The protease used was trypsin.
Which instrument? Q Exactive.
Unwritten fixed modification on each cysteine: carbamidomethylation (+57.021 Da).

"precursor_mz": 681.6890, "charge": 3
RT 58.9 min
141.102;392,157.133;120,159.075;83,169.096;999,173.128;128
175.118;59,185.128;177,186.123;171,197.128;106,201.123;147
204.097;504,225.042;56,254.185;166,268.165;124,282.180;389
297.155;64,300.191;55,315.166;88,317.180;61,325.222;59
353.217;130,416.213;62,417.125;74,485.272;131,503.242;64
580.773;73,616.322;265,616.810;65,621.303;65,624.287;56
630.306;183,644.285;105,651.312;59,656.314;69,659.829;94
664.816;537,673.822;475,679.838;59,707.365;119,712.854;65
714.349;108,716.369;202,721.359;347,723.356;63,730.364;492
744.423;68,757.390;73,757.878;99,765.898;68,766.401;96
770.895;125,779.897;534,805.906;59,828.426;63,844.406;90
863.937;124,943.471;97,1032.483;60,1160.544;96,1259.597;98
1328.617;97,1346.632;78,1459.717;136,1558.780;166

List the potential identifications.
GKETSLKDGDEVSIVPAIAGG
Confidence: very strong

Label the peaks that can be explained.
169.096 b2-NH3 | 664.816 b13-H2O^2 | 779.897 b15^2 | 204.097 y3 | 730.364 b14^2 | 673.822 b13^2 | 282.180 PAI internal | 721.359 b14-H2O^2 | 616.322 b6 | 630.306 b12^2 | 185.128 AI internal | 186.123 b2 | 1558.780 b15 | 201.123 SL internal | 1459.717 b14 | 485.272 y6 | 353.217 PAIA internal | 173.128 SL-CO internal | 770.895 b15-H2O^2 | 268.165 VPA internal | 863.937 b17^2 | 157.133 AI-CO internal | 197.128 VP internal | 1259.597 b12 | 1328.617 b13-H2O | 1160.544 b11 | 315.166 b3 | 1346.632 b13 | 417.125 DGDE internal | 580.773 b11^2 | 744.423 b7 | 621.303 b12-H2O^2 | 297.155 b3-H2O | 503.242 b5 | 828.426 b16^2 | 416.213 b4 | 317.180 y4 | 805.906 y17-NH3^2 | 300.191 VSI internal